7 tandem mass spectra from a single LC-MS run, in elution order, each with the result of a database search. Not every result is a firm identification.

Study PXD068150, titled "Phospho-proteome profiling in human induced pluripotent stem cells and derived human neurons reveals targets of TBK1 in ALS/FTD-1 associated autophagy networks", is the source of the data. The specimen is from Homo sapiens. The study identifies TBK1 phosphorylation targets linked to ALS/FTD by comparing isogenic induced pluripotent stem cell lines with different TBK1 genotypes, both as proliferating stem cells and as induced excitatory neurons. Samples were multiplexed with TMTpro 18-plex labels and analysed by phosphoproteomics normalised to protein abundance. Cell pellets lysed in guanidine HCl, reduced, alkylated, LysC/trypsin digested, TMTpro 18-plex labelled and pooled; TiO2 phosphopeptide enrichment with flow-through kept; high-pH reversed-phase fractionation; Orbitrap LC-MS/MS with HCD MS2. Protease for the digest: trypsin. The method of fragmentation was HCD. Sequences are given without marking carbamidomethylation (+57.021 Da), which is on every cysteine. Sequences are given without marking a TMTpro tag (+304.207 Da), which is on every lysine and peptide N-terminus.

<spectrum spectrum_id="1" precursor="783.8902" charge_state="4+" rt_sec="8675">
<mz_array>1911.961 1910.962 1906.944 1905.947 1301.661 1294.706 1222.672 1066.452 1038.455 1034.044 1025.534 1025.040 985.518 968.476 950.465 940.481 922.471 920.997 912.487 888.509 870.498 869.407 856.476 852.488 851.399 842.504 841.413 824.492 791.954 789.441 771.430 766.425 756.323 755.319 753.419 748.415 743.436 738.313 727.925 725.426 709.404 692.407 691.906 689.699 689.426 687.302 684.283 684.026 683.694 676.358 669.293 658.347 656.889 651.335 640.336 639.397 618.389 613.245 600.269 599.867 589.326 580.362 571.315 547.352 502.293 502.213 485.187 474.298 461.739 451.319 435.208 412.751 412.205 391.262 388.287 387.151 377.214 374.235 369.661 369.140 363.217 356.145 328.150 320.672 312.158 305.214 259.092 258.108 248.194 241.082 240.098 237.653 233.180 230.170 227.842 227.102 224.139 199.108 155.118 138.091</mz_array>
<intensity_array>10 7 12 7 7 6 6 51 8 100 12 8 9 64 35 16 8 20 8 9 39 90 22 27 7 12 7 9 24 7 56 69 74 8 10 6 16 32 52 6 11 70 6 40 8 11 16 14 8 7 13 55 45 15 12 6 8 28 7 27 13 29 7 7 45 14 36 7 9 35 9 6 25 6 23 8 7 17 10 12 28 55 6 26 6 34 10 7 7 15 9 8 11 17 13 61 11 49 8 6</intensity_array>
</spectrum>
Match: S(ph)QSS(ph)IVPEEEQAANKGEEK
Match confidence: 98%
Close rivals: -
Explained peaks:
- 1034.044: y13++
- 869.407: b5-H3PO4+
- 756.323: b4-H3PO4+
- 692.407: y7++
- 766.425: y4+
- 968.476: b6-H3PO4+
- 227.102: PE internal
- 356.145: PEE internal
- 727.925: y8++
- 1066.452: b6+
- 199.108: PE-CO internal
- 656.889: y6++
- 502.293: b2-H3PO4+
- 689.699: y13+++
- 485.187: PEEE internal
- 451.319: y1+
- 305.214: tag ion
- 580.362: y2+
- 613.245: PEEEQ internal
- 599.867: y5++
- 791.954: y9++
- 856.476: y10++
- 920.997: y11++
- 684.283: PEEEQA internal
- 241.082: EE-H2O internal
- 669.293: b3-H2O+
- 589.326: b3-H3PO4+
- 1025.534: y13-NH3++
- 369.140: EEQ-H2O internal
- 709.404: y3+
- 687.302: b3+
- 259.092: EE internal
- 985.518: y12++
- 240.098: EQ-H2O internal
- 1025.040: y13-H2O++
- 387.151: EEQ internal
- 618.389: ANK internal
- 912.487: y11-NH3++
- 1038.455: a6+
- 689.426: AANK internal
- 547.352: NK internal
- 571.315: y10+++
- 600.269: b2+
- 258.108: EQ internal
- 748.415: y4-H2O+

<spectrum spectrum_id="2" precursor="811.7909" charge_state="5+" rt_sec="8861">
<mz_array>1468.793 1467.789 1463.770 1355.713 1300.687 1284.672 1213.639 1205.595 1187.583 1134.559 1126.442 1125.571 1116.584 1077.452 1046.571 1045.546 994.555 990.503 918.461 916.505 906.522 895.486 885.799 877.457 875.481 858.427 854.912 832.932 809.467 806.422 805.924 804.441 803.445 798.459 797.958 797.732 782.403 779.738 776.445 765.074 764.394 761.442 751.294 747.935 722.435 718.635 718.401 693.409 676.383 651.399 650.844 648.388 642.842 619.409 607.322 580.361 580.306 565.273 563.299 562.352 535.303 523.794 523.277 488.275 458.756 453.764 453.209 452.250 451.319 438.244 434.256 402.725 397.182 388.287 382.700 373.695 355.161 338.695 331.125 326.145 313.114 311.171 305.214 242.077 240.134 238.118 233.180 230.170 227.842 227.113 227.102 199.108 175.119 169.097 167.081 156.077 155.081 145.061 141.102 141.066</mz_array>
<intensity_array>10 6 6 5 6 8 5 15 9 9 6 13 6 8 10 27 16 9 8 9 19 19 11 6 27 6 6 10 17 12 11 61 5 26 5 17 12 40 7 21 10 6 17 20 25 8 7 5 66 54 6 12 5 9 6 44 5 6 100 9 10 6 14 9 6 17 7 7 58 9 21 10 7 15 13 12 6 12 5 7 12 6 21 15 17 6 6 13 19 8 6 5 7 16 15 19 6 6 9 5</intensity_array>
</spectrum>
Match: EELQANGSAPAADKEEPAAAGS(ph)GAAS(ph)PSAAEK
Match confidence: 70%
Close rivals: EELQANGS(ph)APAADKEEPAAAGSGAAS(ph)PSAAEK (confidence 15%)
Positional isomers that this scan does not fully resolve.
Explained peaks, assuming the first:
- 563.299: b2+
- 676.383: b3+
- 804.441: b4+
- 451.319: y1+
- 651.399: y3+
- 580.361: y2+
- 875.481: b5+
- 722.435: y4+
- 434.256: b1+
- 305.214: tag ion
- 906.522: y6+
- 809.467: y5+
- 453.764: y6++
- 240.134: APA internal
- 169.097: AP internal
- 806.422: DKEE internal
- 648.388: a3+
- 1046.571: y8-H3PO4+
- 535.303: a2+
- 141.102: AP-CO internal
- 488.275: y7-H3PO4++
- 916.505: PAADKE internal
- 1187.583: b9-NH3+
- 562.352: y2-H2O+
- 776.445: a4+
- 523.794: y8-H3PO4++
- 311.171: APAA internal
- 227.102: EP internal
- 355.161: PAAD internal
- 854.912: y16-H3PO4++
- 145.061: GS internal
- 199.108: EP-CO internal

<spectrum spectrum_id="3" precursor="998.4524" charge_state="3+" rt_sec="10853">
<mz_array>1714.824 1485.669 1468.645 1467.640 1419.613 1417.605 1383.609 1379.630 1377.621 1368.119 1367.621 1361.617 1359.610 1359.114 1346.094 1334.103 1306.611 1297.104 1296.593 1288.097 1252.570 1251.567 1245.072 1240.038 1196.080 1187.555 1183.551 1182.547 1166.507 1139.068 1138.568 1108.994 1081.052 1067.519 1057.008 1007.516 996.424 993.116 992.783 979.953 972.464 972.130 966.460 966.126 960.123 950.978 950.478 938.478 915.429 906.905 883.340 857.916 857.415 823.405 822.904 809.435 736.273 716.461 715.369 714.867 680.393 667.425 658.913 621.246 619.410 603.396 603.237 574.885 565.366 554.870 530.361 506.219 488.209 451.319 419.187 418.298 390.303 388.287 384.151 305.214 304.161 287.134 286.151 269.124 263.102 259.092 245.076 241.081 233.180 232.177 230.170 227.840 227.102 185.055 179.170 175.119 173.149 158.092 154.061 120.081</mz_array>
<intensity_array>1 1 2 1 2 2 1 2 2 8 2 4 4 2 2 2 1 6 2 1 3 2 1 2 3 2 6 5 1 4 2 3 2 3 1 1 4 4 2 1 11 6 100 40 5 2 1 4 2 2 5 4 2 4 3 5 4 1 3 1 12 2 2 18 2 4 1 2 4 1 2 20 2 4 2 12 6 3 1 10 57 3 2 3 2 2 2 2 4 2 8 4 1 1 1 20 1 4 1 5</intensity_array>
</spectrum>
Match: LFDEEEDS(ph)SEKLFDDSDER
Match confidence: 95%
Close rivals: LFDEEEDSS(ph)EKLFDDSDER (confidence 5%)
Positional isomers that this scan does not fully resolve.
Explained peaks, assuming the first:
- 304.161: y2+
- 506.219: y4+
- 175.119: y1+
- 621.246: y5+
- 680.393: b3+
- 418.298: b1+
- 305.214: tag ion
- 390.303: a1+
- 1183.551: b7+ M+1
- 1182.547: b7+
- 809.435: b4+
- 120.081: immonium F
- 883.340: y7+
- 736.273: y6+
- 823.405: y11++ M+1
- 996.424: y8+
- 565.366: b2+
- 993.116: p-NH3+++ M+1
- 938.478: b5+
- 158.092: y1-NH3+
- 822.904: y11++
- 287.134: y2-NH3+
- 1252.570: b8-H3PO4+ M+1
- 1067.519: b6+
- 286.151: y2-H2O+
- 1251.567: b8-H3PO4+
- 992.783: p-NH3+++
- 488.209: y4-H2O+
- 857.415: y12-H3PO4++
- 1468.645: b10-H3PO4+ M+1
- 950.978: b11-H3PO4++ M+1
- 419.187: y3+
- 603.237: y5-H2O+
- 714.867: y9++
- 950.478: b11-H3PO4++
- 1467.640: b10-H3PO4+

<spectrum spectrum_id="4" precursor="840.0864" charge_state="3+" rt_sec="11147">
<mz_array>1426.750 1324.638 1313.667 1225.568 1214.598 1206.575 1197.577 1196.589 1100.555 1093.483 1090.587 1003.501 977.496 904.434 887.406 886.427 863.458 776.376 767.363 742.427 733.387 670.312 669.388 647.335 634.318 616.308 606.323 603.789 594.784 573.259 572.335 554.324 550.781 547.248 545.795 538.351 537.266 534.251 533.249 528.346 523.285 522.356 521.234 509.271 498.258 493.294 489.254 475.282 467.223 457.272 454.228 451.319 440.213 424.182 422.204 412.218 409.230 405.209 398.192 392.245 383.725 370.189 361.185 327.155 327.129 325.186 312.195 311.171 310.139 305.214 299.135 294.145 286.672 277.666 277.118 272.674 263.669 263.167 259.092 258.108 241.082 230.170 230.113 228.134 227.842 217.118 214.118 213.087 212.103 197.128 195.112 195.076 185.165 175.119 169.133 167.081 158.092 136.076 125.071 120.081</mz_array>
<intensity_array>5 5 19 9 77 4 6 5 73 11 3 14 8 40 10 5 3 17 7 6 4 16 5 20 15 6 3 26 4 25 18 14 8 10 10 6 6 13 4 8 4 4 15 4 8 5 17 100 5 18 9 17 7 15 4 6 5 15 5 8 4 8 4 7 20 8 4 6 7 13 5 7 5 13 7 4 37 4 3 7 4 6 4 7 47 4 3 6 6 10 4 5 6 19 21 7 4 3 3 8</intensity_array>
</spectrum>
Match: ST(ph)PPPNNLVNPVQELETER
Match confidence: 98%
Close rivals: -
Explained peaks:
- 475.282: b2-H3PO4+
- 1214.598: y10+
- 1100.555: y9+
- 904.434: y7+
- 573.259: b2+
- 169.133: PV-CO internal
- 647.335: y5+
- 175.119: y1+
- 1313.667: y11+
- 572.335: b3-H3PO4+
- 776.376: y6+
- 670.312: b3+
- 405.209: y3+
- 1003.501: y8+
- 305.214: tag ion
- 534.251: y4+
- 197.128: PV internal
- 887.406: y7-NH3+
- 454.228: PVQE internal
- 550.781: y9++
- 325.186: PVQ internal
- 392.245: b1+
- 258.108: QE internal
- 228.134: NL internal
- 767.363: b4+
- 1197.577: y10-NH3+
- 311.171: VNP internal
- 212.103: PN internal
- 1426.750: y12+
- 1196.589: y10-H2O+
- 669.388: b4-H3PO4+
- 886.427: y7-H2O+
- 195.112: PP internal
- 158.092: y1-NH3+
- 230.113: QE-CO internal
- 214.118: VN internal

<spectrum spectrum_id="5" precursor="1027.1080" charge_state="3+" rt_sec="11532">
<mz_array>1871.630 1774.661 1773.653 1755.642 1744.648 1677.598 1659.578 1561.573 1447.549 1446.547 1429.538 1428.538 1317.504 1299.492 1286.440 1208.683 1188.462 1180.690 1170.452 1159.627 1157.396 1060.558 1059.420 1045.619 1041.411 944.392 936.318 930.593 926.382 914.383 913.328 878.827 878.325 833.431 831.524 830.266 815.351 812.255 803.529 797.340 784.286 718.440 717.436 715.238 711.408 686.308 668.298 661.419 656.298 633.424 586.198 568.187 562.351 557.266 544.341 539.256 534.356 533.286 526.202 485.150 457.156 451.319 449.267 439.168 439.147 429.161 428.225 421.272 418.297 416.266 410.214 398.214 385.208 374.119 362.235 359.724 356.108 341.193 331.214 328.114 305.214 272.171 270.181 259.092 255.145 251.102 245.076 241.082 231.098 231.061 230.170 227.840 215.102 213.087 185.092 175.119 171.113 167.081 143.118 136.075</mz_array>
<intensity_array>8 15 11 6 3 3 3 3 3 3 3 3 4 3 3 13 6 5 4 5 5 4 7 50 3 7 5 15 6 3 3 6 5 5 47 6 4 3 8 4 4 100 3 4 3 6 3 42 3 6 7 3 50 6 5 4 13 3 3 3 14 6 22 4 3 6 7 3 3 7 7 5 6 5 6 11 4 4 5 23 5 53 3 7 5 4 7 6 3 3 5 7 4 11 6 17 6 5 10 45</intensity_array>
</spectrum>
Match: GSLVGLVDYPDDEEEDEEEESS(ph)PR
Match confidence: 99%
Close rivals: -
Explained peaks:
- 718.440: b5+
- 272.171: y2+
- 1045.619: b8+
- 562.351: b3+
- 831.524: b6+
- 136.075: immonium Y
- 661.419: b4+
- 328.114: PDD internal
- 449.267: b2+
- 175.119: y1+
- 930.593: b7+
- 1774.661: y15-H3PO4+ M+1
- 457.156: PDDE internal
- 1208.683: b9+
- 534.356: a3+
- 1773.653: y15-H3PO4+
- 213.087: PD internal
- 143.118: GL-CO internal
- 803.529: a6+
- 1871.630: y15+
- 428.225: y4-H3PO4+
- 245.076: DE internal
- 586.198: PDDEE internal
- 259.092: EE internal
- 1059.420: y9-H3PO4+
- 944.392: y8-H3PO4+
- 686.308: y6-H3PO4+
- 241.082: EE-H2O internal
- 185.092: PD-CO internal
- 171.113: GL internal
- 633.424: a4+
- 385.208: GLVD internal
- 557.266: y5-H3PO4+
- 362.235: b1+
- 1188.462: y10-H3PO4+
- 255.145: y2-NH3+
- 1180.690: a9+
- 305.214: tag ion
- 544.341: b3-H2O+
- 1157.396: y9+
- 374.119: DEE internal
- 936.318: y15++
- 341.193: y3-H3PO4+
- 815.351: y7-H3PO4+
- 784.286: y6+
- 715.238: PDDEEE internal
- 356.108: DEE-H2O internal
- 1317.504: y11-H3PO4+
- 215.102: VD internal
- 439.168: y3+
- 526.202: y4+
- 1561.573: y13-H3PO4+
- 231.061: DD internal
- 1286.440: y10+
- 270.181: LVG internal
- 1447.549: y12-H3PO4+ M+1
- 1446.547: y12-H3PO4+
- 421.272: a2+
- 231.098: EE-CO internal
- 913.328: y7+

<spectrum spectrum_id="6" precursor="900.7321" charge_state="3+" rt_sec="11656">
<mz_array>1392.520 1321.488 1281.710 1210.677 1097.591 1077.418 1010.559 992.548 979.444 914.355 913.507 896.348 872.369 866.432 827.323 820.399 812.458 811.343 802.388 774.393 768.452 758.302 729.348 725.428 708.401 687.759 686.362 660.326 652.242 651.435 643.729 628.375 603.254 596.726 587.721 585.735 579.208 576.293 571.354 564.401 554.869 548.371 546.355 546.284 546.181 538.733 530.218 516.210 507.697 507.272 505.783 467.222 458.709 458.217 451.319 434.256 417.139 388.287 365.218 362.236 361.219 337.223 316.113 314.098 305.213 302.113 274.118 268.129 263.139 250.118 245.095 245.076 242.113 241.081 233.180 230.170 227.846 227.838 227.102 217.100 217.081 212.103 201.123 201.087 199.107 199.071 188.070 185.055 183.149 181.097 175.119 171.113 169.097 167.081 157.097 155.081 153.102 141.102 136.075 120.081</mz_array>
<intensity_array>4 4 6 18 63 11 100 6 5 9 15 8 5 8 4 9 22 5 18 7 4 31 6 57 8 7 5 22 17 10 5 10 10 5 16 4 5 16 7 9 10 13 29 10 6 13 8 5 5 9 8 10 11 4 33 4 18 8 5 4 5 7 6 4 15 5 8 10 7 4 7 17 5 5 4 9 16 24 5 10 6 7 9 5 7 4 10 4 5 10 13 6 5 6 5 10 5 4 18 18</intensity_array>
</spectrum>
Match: GS(ph)DNS(ph)SYDEALSPTSPGPLSVR
Match confidence: 65%
Close rivals: GS(ph)DNSS(ph)YDEALSPTSPGPLSVR (confidence 30%)
Positional isomers that this scan does not fully resolve.
Explained peaks, assuming the first:
- 1010.559: y10+
- 1097.591: y11+
- 725.428: y7+
- 758.302: b4+
- 660.326: b4-H3PO4+
- 812.458: y8+
- 136.075: immonium Y
- 1210.677: y12+
- 245.076: DE internal
- 305.213: tag ion
- 913.507: y9+
- 175.119: y1+
- 1077.418: b7-H3PO4+
- 628.375: y6+
- 155.081: PG internal
- 546.284: b3-H3PO4+
- 181.097: PT-H2O internal
- 201.123: LS internal
- 914.355: b6-H3PO4+
- 505.783: y10++
- 708.401: y7-NH3+
- 571.354: y5+
- 199.107: PT internal
- 316.113: DEA internal
- 217.081: DE-CO internal
- 171.113: PT-CO internal
- 992.548: y10-H2O+
- 1281.710: y13+
- 242.113: SPG internal
- 201.087: EA internal
- 361.219: y3+
- 365.218: PGPL internal
- 362.236: b1+
- 1321.488: b9-H3PO4+
- 1392.520: b10-H3PO4+
- 827.323: b5-H3PO4+

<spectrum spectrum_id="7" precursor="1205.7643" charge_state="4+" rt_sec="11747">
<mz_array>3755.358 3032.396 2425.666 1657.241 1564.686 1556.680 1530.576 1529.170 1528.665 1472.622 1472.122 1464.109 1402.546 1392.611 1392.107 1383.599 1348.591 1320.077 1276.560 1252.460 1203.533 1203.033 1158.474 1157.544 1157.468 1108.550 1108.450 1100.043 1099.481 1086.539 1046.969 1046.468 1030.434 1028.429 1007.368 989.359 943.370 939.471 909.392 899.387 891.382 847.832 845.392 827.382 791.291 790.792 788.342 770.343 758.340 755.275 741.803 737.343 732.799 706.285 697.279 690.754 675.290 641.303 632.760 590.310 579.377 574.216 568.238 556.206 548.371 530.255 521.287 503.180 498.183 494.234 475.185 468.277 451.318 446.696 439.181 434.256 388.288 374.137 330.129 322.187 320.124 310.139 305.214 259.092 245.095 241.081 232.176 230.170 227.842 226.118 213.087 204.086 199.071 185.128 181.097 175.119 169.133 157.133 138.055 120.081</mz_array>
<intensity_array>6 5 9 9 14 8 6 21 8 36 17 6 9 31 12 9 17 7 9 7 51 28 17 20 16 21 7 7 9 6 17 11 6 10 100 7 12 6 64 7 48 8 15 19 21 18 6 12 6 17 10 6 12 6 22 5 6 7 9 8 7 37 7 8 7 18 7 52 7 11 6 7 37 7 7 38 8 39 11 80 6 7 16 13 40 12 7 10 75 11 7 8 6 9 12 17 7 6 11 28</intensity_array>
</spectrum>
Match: ESS(ph)M(ox)GDPM(ox)EEALALCSGSFPTDKEEEDEEEEFGDFR
Match confidence: 95%
Close rivals: -
Explained peaks:
- 1007.368: b6+
- 322.187: y2+
- 909.392: b6-H3PO4+
- 503.180: PM(ox)EE internal
- 1203.533: y17++ M+1
- 374.137: PM(ox)E internal
- 434.256: b1+
- 574.216: PM(ox)EEA internal
- 1472.622: y22++ M+1
- 1392.611: y21++ M+1
- 120.081: immonium F
- 1203.033: y17++
- 1529.170: y23++ M+1
- 175.119: y1+
- 1046.969: y14++ M+1
- 1348.591: y20++
- 1472.122: y22++
- 1158.474: y9+ M+1
- 305.214: tag ion
- 1157.468: y9+
- 943.370: b6-CH4SO+
- 770.343: y6+
- 1392.107: y21++
- 330.129: EEA internal
- 1046.468: y14++
- 494.234: y4+
- 1028.429: y8+
- 1276.560: y18++
- 1383.599: y21-NH3++
- 590.310: b3-H3PO4+
- 1528.665: y23++
- 641.303: y5+
- 899.387: y7+
- 521.287: b2+
- 1320.077: y19++
- 989.359: b6-H2O+
- 737.343: b4-H3PO4+
- 1530.576: y12+
- 320.124: FGD internal